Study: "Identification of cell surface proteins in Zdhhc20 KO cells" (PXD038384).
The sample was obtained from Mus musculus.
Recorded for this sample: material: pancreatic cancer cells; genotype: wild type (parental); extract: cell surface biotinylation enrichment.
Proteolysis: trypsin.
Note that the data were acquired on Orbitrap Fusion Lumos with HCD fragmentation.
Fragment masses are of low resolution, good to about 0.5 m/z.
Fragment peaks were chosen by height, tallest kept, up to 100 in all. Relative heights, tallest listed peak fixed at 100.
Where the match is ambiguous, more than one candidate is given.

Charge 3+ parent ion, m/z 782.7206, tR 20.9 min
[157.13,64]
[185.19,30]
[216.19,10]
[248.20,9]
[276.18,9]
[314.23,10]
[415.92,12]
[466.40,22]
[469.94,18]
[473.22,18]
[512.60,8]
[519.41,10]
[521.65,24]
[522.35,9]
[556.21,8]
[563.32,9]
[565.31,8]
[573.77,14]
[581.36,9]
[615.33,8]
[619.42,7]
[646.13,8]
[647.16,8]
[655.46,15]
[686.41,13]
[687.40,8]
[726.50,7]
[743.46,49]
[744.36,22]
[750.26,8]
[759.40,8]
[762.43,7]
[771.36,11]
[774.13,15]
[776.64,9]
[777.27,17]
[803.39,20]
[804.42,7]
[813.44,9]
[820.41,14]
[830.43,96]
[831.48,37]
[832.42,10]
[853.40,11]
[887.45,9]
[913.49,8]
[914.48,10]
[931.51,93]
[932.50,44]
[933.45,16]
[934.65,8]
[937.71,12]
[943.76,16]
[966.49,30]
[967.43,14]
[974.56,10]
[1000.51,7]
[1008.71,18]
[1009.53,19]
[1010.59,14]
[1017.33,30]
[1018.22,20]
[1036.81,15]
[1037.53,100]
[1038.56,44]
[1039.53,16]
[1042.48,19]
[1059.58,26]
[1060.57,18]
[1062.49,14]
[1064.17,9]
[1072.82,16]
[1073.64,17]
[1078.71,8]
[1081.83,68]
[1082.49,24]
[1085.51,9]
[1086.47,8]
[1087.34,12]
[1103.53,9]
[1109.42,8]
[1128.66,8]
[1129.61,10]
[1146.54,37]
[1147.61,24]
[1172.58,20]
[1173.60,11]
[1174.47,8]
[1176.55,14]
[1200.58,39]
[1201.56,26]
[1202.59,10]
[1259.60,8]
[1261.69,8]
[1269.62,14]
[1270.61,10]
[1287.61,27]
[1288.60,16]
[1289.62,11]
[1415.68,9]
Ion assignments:
| m/z | ion |
|---|---|
| 157.13 | a2 |
| 185.19 | b2 |
| 248.20 | y2 |
| 314.23 | b3 |
| 415.92 | y9++ |
| 466.40 | y10++ |
| 473.22 | y5 |
| 519.41 | b9++ |
| 573.77 | y12++ |
| 655.46 | y13++ |
| 686.41 | y7 |
| 726.50 | y8-NH3 |
| 743.46 | y8 |
| 744.36 | y8 iso1 |
| 803.39 | b7 |
| 804.42 | b7 iso1 |
| 813.44 | y9-NH3 |
| 830.43 | y9 |
| 831.48 | y9 iso1 |
| 913.49 | y10-H2O |
| 914.48 | y10-NH3 |
| 931.51 | y10 |
| 932.50 | y10 iso1 |
| 937.71 | b17++ |
| 943.76 | y18++ |
| 966.49 | b8 |
| 967.43 | b8 iso1 |
| 1009.53 | a9 |
| 1017.33 | y19++ |
| 1037.53 | b9 |
| 1038.56 | b9 iso1 |
| 1059.58 | y11 |
| 1060.57 | y11 iso1 |
| 1081.83 | y20++ |
| 1128.66 | y12-H2O |
| 1146.54 | y12 |
| 1147.61 | y12 iso1 |
| 1172.58 | a10 |
| 1200.58 | b10 |
| 1201.56 | b10 iso1 |
| 1259.60 | a11 |
| 1269.62 | b11-H2O |
| 1270.61 | b11-H2O iso1 |
| 1287.61 | b11 |
| 1288.60 | b11 iso1 |
| 1415.68 | b12 |
Leading candidate: AIEFARDYAYSQTSGGRPGATK
Confidence: 0.99
Modified residues: none; Elemental formula: C102H156N30O34; Calculated mass: 2345.1400 Da; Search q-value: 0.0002; Protein's organism: Mus musculus; Precursor neutral mass: 2345.140 Da